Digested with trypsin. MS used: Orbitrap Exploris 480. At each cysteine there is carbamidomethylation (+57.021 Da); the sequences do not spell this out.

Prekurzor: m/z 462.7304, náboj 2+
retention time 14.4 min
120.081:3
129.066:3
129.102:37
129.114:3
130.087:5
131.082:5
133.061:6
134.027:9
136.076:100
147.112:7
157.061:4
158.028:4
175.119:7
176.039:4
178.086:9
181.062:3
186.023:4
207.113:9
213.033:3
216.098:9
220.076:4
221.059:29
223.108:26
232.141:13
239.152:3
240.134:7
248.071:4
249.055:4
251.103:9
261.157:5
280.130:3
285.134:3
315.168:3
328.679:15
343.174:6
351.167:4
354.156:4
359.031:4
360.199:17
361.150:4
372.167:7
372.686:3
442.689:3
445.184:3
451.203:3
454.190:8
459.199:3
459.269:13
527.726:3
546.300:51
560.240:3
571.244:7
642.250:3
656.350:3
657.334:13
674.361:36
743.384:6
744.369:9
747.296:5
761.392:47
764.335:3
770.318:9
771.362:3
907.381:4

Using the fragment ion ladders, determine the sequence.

Precursor (2+) at m/z 462.7304: neutral mass 923.446 Da.

Beginning at water plus a proton (19.018), read the y ions from the C-terminus:
y1 175.119: +156.101 = R
y2 232.141: +57.022 = G
y3 360.199: +128.058 = Q
y4 459.269: +99.070 = V
y5 546.300: +87.031 = S
y6 674.361: +128.061 = Q
y7 761.392: +87.031 = S
Step from the final y ion to the whole peptide (MH+): 163.06 = Y

The matched peptide reads YSQSVQGR and has a calculated mass of 923.446 Da.

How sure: confident
Peaks accounted for:
136.076	immonium Y
546.300	y5
761.392	y7
674.361	y6
223.108	a2
360.199	y3
328.679	y6-18^2
657.334	y6-17
459.269	y4
232.141	y2
216.098	SQ internal
744.369	y7-17
251.103	b2
175.119	y1
343.174	y3-17
743.384	y7-18
351.167	a3
361.150	b3-18
372.686	y7-17^2
129.114	immonium R
315.168	QSV internal
656.350	y6-18